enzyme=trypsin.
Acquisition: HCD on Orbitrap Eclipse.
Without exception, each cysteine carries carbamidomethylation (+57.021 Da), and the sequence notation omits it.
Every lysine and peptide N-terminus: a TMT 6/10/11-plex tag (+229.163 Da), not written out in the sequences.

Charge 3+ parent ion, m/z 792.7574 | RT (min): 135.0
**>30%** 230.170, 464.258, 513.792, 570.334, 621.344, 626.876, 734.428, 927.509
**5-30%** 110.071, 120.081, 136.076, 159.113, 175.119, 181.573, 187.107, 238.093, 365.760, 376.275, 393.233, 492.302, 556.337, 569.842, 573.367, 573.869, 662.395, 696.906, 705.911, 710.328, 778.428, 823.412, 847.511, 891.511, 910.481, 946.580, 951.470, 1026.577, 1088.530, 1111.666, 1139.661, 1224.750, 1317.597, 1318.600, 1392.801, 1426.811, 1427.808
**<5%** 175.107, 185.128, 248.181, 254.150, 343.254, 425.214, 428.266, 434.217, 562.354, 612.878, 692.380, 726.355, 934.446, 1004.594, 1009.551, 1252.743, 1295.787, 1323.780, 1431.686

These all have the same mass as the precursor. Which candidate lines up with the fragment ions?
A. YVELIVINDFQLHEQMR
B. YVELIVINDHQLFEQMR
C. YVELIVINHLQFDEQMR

YVELIVINDHQLFEQMR, candidate B.

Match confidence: 0.99
Ion assignments:
110.071: Imm-H
120.081: Imm-F
136.076: Imm-Y
175.119: y1
230.170: tag ion
393.233: b1
434.217: y3
492.302: b2
621.344: b3
710.328: y5
734.428: b4
823.412: y6
847.511: b5
934.446: y7-NH3
946.580: b6
951.470: y7
1088.530: y8
1317.597: y10
1318.600: y10 isotope